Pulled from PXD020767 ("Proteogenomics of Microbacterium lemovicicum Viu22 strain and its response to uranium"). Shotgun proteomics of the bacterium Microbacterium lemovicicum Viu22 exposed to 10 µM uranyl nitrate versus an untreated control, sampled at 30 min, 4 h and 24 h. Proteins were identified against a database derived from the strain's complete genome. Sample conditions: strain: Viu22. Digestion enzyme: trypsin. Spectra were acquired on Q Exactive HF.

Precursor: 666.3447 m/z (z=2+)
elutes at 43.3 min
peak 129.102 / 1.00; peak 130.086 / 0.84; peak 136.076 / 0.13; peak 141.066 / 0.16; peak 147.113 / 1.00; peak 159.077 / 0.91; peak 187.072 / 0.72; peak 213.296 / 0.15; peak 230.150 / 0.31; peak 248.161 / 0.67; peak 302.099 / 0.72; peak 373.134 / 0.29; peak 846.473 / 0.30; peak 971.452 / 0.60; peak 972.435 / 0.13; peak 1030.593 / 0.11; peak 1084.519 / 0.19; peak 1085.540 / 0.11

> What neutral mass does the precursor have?
1330.675 Da, the result of (m/z minus 1.00728) times 2.

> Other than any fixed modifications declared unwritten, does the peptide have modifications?
Modifications to report: none.

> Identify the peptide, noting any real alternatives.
{"DADAIAREELTK": "99%"}

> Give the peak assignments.
y1-H2O	129.102
y1	147.113
a2	159.077
y1-NH3	130.086
b2	187.072
b3	302.099
y2	248.161
b9	971.452
y2-H2O	230.150
y7	846.473
b4	373.134
b10	1084.519
y9	1030.593

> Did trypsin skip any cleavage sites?
Number missed: 1, directly after R7.